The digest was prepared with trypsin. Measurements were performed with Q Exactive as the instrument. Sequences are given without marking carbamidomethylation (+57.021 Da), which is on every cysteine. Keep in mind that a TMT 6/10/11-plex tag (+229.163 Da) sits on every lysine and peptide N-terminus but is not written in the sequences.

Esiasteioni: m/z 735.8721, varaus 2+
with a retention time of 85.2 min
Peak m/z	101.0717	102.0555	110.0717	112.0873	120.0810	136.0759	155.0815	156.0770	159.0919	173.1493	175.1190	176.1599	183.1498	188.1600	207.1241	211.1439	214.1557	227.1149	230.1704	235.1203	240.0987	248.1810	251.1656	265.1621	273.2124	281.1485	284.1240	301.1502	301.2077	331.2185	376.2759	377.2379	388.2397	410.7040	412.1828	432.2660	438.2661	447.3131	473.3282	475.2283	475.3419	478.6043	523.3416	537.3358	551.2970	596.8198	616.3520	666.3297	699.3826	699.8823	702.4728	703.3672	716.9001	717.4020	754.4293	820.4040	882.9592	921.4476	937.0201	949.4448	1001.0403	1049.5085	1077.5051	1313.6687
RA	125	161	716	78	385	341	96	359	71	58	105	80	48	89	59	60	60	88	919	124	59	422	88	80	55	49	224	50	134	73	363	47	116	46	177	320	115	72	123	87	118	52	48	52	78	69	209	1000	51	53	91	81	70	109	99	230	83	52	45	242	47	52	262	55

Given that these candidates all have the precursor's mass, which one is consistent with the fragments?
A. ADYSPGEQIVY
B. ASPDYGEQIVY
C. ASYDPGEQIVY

Option C.

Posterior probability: 0.99
Annotation: 281.1485 [y2] | 301.2077 [b1] | 388.2397 [b2] | 551.2970 [b3] | 666.3297 [b4] | 820.4040 [b6] | 949.4448 [b7] | 1077.5051 [b8] | 273.2124 [a1] | 921.4476 [a7] | 1049.5085 [a8] | 284.1240 [int. PGE] | 412.1828 [int. PGEQ] | 101.0717 [Imm-Q] | 102.0555 [Imm-E] | 136.0759 [Imm-Y] | 230.1704 [whole tag]